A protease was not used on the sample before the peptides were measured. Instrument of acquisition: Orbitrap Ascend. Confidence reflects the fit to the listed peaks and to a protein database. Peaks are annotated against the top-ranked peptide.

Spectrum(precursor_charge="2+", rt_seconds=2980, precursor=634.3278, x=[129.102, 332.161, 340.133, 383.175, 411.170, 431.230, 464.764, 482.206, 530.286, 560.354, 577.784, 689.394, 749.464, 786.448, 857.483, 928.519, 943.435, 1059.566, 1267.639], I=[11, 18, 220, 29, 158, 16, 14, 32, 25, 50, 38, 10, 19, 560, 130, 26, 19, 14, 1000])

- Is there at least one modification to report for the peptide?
  The answer is yes: cyclisation to pyroglutamate on the N-terminus.

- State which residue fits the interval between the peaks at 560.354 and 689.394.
  The separation is 129.040, consistent with glutamate (E) at residue mass 129.043.

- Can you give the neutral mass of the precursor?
  Evaluating 2 × (m/z − 1.00728) gives 1266.641 Da.

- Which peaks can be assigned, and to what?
  560.354: y5, 689.394: y6, 786.448: y7, 857.483: y8, 928.519: y9, 464.764: y9 2+, 1059.566: y10, 530.286: y10 2+, 340.133: b3, 411.170: b4, 482.206: b5, 383.175: a4

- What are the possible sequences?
  [Gln->pyro-Glu]-QPMAAPEGKRSL - very high, 99%